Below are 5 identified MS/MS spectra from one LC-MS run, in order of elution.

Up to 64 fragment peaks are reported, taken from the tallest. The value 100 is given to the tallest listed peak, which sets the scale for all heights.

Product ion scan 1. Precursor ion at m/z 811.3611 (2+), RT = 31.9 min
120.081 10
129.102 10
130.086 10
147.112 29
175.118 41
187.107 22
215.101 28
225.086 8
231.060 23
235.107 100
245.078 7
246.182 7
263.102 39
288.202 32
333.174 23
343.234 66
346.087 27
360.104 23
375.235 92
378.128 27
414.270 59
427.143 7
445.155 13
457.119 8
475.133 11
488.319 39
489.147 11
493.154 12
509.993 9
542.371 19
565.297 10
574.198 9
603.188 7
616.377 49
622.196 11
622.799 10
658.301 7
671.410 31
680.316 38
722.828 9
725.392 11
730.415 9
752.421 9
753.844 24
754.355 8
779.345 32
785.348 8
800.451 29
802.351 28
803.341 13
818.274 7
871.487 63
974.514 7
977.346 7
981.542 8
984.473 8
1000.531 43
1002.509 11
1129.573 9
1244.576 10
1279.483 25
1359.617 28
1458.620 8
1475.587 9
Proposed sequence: DFDDEEAEEKAPVK
Confidence: 99%
Error: -4.8 ppm; Matched intensity: 59%; Source protein: Nucleophosmin (NPM1, P06748); Species: Homo sapiens; Residues whose order the peaks leave open: none
Explained peaks: 120.081 [F immonium], 129.102 [y1-H2O], 130.086 [y1-NH3], 147.112 [y1], 231.060 [internal DD], 235.107 [a2], 245.078 [internal DE], 246.182 [y2], 263.102 [b2], 343.234 [y3], 360.104 [internal DDE], 378.128 [b3], 414.270 [y4], 445.155 [internal DEEA], 489.147 [internal DDEE], 493.154 [b4], 542.371 [y5], 565.297 [y10^2], 622.196 [b5], 622.799 [y11^2], 671.410 [y6], 680.316 [y12^2], 753.844 [y13^2], 800.451 [y7], 802.351 [parent-H2O^2], 871.487 [y8], 1000.531 [y9], 1129.573 [y10], 1244.576 [y11], 1279.483 [b11], 1359.617 [y12]

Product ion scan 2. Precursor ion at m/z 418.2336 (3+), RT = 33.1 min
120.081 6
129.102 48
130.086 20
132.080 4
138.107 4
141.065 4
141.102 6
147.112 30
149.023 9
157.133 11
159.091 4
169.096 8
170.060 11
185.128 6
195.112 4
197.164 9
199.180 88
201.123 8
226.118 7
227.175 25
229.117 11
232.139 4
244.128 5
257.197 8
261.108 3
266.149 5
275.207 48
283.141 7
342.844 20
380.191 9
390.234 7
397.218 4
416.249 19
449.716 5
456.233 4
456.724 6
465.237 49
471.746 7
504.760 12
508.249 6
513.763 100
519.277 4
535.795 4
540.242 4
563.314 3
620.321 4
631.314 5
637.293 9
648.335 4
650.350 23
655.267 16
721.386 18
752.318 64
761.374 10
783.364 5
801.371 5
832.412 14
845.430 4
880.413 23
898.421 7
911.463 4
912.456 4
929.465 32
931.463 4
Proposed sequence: ILPPANQEDKK
Confidence: 99%
Error: -2.7 ppm; Matched intensity: 66%; Source protein: Nucleoplasmin-2 (NPM2, Q86SE8); Species: Homo sapiens; Residues whose order the peaks leave open: N6-Q7
Explained peaks: 129.102 [y1-H2O], 130.086 [y1-NH3], 138.107 [y2^2], 141.102 [internal PA-CO], 147.112 [y1], 169.096 [internal PA], 195.112 [internal PP], 199.180 [a2], 227.175 [b2], 244.128 [internal DK], 257.197 [y2-H2O], 266.149 [internal PPA], 275.207 [y2], 283.141 [internal PAN], 342.844 [y9^3], 380.191 [internal PPAN], 390.234 [y3], 456.233 [y8-H2O^2], 456.724 [y8-NH3^2], 465.237 [y8^2], 504.760 [y9-H2O^2], 508.249 [internal PPANQ], 513.763 [y9^2], 519.277 [y4], 540.242 [internal PANQE], 637.293 [internal PPANQE], 655.267 [internal PANQED], 761.374 [y6], 832.412 [y7], 911.463 [y8-H2O], 929.465 [y8]

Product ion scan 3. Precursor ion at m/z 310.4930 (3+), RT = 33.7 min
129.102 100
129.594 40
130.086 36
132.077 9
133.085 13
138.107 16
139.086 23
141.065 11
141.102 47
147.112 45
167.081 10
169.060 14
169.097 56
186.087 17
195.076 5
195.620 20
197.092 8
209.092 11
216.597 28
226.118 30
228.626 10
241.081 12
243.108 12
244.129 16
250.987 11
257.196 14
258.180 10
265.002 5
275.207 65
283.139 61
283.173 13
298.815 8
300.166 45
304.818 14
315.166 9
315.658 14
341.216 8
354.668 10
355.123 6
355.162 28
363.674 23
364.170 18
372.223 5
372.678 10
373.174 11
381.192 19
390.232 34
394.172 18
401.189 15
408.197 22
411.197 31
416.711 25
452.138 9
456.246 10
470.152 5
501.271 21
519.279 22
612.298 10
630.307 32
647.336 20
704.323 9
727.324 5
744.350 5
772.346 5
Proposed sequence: PANQEDKK
Confidence: 99%
Error: -4.6 ppm; Matched intensity: 64%; Source protein: Nucleoplasmin-2 (NPM2, Q86SE8); Species: Homo sapiens; Residues whose order the peaks leave open: none
Explained peaks: 129.102 [y1-H2O], 129.594 [y2-NH3^2], 130.086 [y1-NH3], 138.107 [y2^2], 141.102 [a2], 147.112 [y1], 169.097 [b2], 186.087 [internal AN], 195.620 [y3^2], 243.108 [internal NQ], 244.129 [internal DK], 257.196 [y2-H2O], 258.180 [y2-NH3], 275.207 [y2], 283.139 [b3], 304.818 [parent-NH3^3], 315.166 [y5-H2O^2], 315.658 [y5-NH3^2], 372.223 [y3-H2O], 372.678 [y6-NH3^2], 381.192 [y6^2], 390.232 [y3], 394.172 [b4-NH3], 408.197 [y7-NH3^2], 411.197 [b4], 416.711 [y7^2], 519.279 [y4], 630.307 [y5-NH3], 647.336 [y5], 744.350 [y6-NH3]

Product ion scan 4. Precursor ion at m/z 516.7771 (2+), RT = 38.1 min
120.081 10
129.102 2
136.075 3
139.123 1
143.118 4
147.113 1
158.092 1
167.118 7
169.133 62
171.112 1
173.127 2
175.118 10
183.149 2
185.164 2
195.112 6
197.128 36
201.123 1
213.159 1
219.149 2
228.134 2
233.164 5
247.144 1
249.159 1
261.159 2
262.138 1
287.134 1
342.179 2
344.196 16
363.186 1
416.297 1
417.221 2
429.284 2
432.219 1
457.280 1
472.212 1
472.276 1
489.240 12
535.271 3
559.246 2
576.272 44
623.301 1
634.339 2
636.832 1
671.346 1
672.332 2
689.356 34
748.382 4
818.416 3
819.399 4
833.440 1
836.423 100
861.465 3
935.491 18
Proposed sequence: PVFLSGQER
Confidence: 99%
Error: -0.3 ppm; Matched intensity: 87%; Source protein: Nucleoplasmin-2 (NPM2, Q86SE8); Species: Homo sapiens; Residues whose order the peaks leave open: Q7-E8
Explained peaks: 120.081 [F immonium], 158.092 [y1-NH3], 169.133 [a2], 173.127 [internal LS-CO], 175.118 [y1], 197.128 [b2], 201.123 [internal LS], 219.149 [internal VF-CO], 233.164 [internal FL-CO], 247.144 [internal VF], 261.159 [internal FL], 287.134 [y2-NH3], 344.196 [b3], 429.284 [a4], 432.219 [y3], 457.280 [b4], 472.212 [y4-NH3], 489.240 [y4], 559.246 [y5-NH3], 576.272 [y5], 671.346 [y6-H2O], 672.332 [y6-NH3], 689.356 [y6], 818.416 [y7-H2O], 819.399 [y7-NH3], 836.423 [y7], 935.491 [y8]

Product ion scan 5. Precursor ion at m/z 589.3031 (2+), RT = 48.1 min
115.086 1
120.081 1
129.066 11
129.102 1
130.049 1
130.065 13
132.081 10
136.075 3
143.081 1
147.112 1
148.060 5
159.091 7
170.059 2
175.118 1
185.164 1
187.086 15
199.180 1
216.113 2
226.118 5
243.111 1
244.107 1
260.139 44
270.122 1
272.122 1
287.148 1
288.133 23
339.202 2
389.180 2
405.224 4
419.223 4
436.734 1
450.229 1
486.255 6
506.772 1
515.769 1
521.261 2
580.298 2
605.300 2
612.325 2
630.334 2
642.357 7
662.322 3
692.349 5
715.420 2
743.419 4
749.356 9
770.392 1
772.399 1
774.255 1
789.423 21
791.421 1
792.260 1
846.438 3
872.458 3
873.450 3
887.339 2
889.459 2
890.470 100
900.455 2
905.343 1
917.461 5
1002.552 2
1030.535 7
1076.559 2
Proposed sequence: TWTFRPQLE
Confidence: 99%
Error: -0.9 ppm; Matched intensity: 70%; Source protein: Nucleoplasmin-2 (NPM2, Q86SE8); Species: Homo sapiens; Residues whose order the peaks leave open: P6-Q7
Explained peaks: 120.081 [F immonium], 130.049 [y1-H2O], 148.060 [y1], 159.091 [W immonium], 226.118 [internal PQ], 260.139 [a2], 270.122 [b2-H2O], 288.133 [b2], 339.202 [internal PQL], 389.180 [b3], 405.224 [internal TFR], 436.734 [y7-H2O^2], 450.229 [b7-H2O^2], 486.255 [y4], 506.772 [b8-H2O^2], 580.298 [parent-H2O^2], 642.357 [y5], 692.349 [b5], 772.399 [y6-NH3], 789.423 [y6], 872.458 [y7-H2O], 873.450 [y7-NH3], 889.459 [a7], 890.470 [y7], 917.461 [b7], 1002.552 [a8], 1030.535 [b8], 1076.559 [y8]

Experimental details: Source organism: Homo sapiens. Which fragmentation method? HCD.